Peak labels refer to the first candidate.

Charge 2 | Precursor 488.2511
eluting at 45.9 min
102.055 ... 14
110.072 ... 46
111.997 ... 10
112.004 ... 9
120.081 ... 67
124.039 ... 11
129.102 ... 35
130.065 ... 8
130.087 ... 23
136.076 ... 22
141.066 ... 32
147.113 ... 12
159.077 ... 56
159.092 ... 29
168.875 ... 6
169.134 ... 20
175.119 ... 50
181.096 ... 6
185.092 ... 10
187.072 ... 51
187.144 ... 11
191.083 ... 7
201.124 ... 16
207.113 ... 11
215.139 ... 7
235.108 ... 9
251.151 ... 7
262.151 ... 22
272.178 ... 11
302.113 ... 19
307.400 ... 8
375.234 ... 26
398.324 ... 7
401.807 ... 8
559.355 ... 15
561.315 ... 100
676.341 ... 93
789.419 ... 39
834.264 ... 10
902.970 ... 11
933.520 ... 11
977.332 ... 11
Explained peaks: y1 at 175.119, y2 at 262.151, y3 at 375.234, y4 at 561.315, y5 at 676.341, y6 at 789.419, b2 at 187.072, a2 at 159.077, internal-LS at 201.124, internal-DW at 302.113, imm(E) at 102.055, imm(W) at 159.092
Candidates, best first: {"GEIDWLSR": "confident"}
PTMs: none
Molecular formula: C43H66N12O14
Calculated monoisotopic mass: 974.4821 Da
Mass error: +5.6 ppm
Matched intensity: 53%
Cleavages seen: 6 of 7
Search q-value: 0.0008
Observed mass: 974.488 Da

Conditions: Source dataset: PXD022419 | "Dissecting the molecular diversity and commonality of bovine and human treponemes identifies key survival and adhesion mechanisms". Sample details: organism: Treponema pedis; material: cell pellet. Protein cleavage by trypsin. MS used: Q Exactive.